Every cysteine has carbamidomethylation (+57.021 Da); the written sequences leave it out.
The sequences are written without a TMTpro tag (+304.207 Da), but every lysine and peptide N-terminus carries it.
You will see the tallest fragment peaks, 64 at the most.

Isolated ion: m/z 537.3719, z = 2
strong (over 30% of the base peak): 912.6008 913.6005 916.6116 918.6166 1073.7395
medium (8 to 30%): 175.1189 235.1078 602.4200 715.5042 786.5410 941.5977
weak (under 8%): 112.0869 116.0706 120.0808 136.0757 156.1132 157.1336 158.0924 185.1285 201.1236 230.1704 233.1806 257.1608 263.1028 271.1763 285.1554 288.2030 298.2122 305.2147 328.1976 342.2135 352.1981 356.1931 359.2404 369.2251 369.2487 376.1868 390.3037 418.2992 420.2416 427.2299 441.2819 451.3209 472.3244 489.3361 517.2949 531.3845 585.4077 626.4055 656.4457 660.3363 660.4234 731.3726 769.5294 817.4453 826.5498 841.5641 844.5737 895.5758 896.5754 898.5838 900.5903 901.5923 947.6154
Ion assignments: 175.1189 (y1), 288.2030 (y2), 359.2404 (y3), 472.3244 (y4), 585.4077 (y5), 656.4457 (y6), 418.2992 (b1), 489.3361 (b2), 602.4200 (b3), 715.5042 (b4), 786.5410 (b5), 158.0924 (y1-17), 271.1763 (y2-17), 342.2135 (y3-17), 390.3037 (a1), 1073.7395 (precursor), 112.0869 (Imm-R-17), 305.2147 (intact tag)
Sequence: IALLALR (prob. 0.70); or LALLAIR (prob. 0.15); or LAILALR (prob. 0.15)
I/L variants: identical fragment masses.

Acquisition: The origin of the sample is Rattus norvegicus. The sample: material: hippocampus; time: young adult (8 weeks old at start); tmt mix: ethanol gavage and water gavage rats; fraction: 3. Digestion was done with trypsin. The peptides were measured on Q Exactive HF.